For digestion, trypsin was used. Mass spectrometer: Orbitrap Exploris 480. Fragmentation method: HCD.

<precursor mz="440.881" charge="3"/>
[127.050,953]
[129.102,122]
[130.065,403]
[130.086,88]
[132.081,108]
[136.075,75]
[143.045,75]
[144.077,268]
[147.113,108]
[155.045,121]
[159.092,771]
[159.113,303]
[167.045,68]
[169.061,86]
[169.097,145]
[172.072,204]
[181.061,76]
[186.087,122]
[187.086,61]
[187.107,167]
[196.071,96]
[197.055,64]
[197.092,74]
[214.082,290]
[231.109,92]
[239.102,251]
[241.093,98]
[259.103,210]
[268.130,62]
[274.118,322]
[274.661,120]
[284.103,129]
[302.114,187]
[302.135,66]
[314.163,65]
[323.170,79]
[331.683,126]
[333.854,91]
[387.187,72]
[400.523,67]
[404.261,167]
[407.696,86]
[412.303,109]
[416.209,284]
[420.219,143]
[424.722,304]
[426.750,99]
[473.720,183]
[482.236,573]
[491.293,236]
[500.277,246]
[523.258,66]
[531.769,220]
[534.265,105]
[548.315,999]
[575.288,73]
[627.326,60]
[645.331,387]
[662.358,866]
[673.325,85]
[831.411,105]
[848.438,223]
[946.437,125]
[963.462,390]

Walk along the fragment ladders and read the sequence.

Neutral precursor mass: 1319.621 Da, from m/z 440.881 at charge 3+.

Stepping through the y ions from the C-terminus, beginning from water plus a proton (19.018):
y1 147.113: +128.095 = K
y3 404.261: +257.148 = a gap that may be E + K, or R + T (this step gives no order)
y4 491.293: +87.032 = S
y5 548.315: +57.022 = G
y6 662.358: +114.043 = N
y7 848.438: +186.080 = W
y8 963.462: +115.024 = D
Step from the last y ion to MH+: 357.17 = a gap, not read here

Stepping through the b ions from the N-terminus, beginning from a proton (1.007):
b1 172.072: +171.065 = N with the terminal +57.02
b2 259.103: +87.031 = S

The complement of y 963.462 lies 99.07 from b 259.103: V

Putting the steps together: [Carbamidomethyl]-NSVDWNGS<257.148>K. This is not a full sequence.

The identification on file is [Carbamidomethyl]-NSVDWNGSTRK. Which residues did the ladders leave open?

TR accounts for the 257.148 gap (calc. 257.149).
Peptide mass: 1319.622 Da (calculated).

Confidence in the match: 90%
Ion assignments: y5 = 548.315; y6 = 662.358; W immonium = 159.092; y8++ = 482.236; y8 = 963.462; y6-NH3 = 645.331; internal-DW-CO = 274.118; y7++ = 424.722; internal-SV-CO = 159.113; y7-NH3++ = 416.209; a1 = 144.077; y4 = 491.293; y7 = 848.438; y9++ = 531.769; b2 = 259.103; b1 = 172.072; internal-DW = 302.114; y8-NH3++ = 473.720; internal-SV = 187.107; y3 = 404.261; internal-SV-H2O = 169.097; y6++ = 331.683; y8-NH3 = 946.437; y1-H2O = 129.102; y5++ = 274.661; y1 = 147.113; y7-NH3 = 831.411; b2-H2O = 241.093; a2 = 231.109; y1-NH3 = 130.086; y6-NH3++ = 323.170; y10++ = 575.288; internal-SVD = 302.135; y9-NH3++ = 523.258